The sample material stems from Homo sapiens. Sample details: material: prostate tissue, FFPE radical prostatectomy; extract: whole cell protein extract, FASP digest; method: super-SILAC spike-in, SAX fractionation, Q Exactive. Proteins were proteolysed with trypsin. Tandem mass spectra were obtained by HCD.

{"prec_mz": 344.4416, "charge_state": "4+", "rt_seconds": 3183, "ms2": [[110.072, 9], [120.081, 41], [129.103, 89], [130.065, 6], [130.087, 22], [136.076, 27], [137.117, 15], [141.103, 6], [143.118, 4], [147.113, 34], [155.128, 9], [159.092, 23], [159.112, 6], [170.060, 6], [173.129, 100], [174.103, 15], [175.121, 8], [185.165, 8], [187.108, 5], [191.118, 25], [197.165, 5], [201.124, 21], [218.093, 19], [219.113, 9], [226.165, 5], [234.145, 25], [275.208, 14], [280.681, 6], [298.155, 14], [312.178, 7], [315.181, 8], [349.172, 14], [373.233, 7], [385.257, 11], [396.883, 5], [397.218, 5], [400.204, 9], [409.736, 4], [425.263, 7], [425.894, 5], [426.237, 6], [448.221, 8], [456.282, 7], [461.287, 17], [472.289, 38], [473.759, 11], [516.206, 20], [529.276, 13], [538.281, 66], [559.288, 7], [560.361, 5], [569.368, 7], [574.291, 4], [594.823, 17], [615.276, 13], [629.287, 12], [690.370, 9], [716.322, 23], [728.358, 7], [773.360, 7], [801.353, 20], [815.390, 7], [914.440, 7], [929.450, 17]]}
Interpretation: VSLERDDVWKK, 0.99
Modifications: none
Formula: C61H99N17O19
Precursor error: +5.1 ppm
Protein: Protein DOP1B (DOP1B, Q9Y3R5)
Position in protein: 609-619
Species: Homo sapiens
Neutral mass: 1373.737 Da
Residues whose order the peaks leave open: R5-D7
Peak annotations: 129.10: y(1)-H2O, 130.09: y(1)-NH3, 147.11: y(1), 159.09: imm W, 159.11: a(2), 187.11: b(2), 275.21: y(2), 280.68: y(4)^2, 396.88: y(9)^3, 397.22: y(9)^3 13C, 425.89: y(10)^3, 461.29: y(3), 473.76: y(7)^2, 516.21: int(ERDD), 529.28: y(8)-H2O^2, 538.28: y(8)^2, 560.36: y(4), 594.82: y(9)^2, 815.39: b(7)